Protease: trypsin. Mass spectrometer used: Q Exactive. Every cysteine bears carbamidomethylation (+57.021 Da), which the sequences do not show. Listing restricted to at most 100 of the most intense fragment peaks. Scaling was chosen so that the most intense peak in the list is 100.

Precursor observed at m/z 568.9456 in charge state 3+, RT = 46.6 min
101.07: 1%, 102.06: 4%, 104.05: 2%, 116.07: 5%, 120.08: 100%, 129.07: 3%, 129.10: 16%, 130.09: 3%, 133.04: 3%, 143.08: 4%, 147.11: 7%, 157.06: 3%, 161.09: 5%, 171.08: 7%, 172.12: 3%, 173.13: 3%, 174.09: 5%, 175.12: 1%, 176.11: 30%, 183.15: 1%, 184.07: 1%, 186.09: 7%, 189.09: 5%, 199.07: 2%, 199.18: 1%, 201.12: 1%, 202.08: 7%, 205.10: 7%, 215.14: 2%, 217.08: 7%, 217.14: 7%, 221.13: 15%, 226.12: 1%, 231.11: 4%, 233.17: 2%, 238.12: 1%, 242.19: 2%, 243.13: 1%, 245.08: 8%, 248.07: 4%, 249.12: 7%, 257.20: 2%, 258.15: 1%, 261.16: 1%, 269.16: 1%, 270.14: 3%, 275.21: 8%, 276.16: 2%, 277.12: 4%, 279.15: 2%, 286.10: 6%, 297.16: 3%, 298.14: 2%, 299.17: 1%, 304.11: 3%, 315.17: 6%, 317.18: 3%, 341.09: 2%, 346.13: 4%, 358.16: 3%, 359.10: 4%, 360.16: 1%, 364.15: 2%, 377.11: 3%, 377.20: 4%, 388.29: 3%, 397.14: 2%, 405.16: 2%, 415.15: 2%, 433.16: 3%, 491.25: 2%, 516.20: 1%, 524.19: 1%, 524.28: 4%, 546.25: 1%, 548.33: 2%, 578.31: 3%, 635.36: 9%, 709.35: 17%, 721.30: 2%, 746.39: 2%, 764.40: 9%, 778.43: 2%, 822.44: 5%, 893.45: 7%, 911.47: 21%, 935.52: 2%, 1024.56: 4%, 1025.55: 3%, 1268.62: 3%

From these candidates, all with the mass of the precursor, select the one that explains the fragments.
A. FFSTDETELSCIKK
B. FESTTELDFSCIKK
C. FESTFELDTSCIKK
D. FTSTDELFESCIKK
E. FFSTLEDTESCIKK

D, FTSTDELFESCIKK. Compare the matched b and y ions: 5 for A, 7 for B, 7 for C, 10 for D and 6 for E.

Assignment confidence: firm
Fragment assignments: [(147.11, "y1"), (275.21, "y2"), (388.29, "y3"), (548.33, "y4"), (635.36, "y5"), (764.40, "y6"), (911.47, "y7"), (1024.56, "y8"), (1268.62, "y10"), (249.12, "b2"), (129.10, "y1-H2O"), (130.09, "y1-NH3"), (257.20, "y2-H2O"), (746.39, "y6-H2O"), (893.45, "y7-H2O"), (231.11, "b2-H2O"), (221.13, "a2"), (161.09, "internal TS-CO"), (171.08, "internal TS-H2O"), (189.09, "internal TS"), (199.07, "internal TD-H2O"), (215.14, "internal EL-CO"), (217.08, "internal TD"), (233.17, "internal LF-CO"), (242.19, "internal IK"), (243.13, "internal EL"), (245.08, "internal DE"), (248.07, "internal SC"), (261.16, "internal LF"), (277.12, "internal FE"), (286.10, "internal STD-H2O"), (304.11, "internal STD"), (346.13, "internal TDE"), (358.16, "internal DEL"), (359.10, "internal ESC-H2O"), (364.15, "internal FES"), (377.11, "internal ESC"), (405.16, "internal TSTD"), (433.16, "internal STDE"), (524.19, "internal FESC"), (102.06, "immonium E"), (120.08, "immonium F"), (133.04, "immonium C(cam)")]
Likely interfering peptide: NSLIGQFTEK, charge 2, m/z 568.80; its peaks: b2 202.08, y2 276.16, b3 315.17, y3 377.20, y4 524.28, y6 709.35, y7 822.44, y8 935.52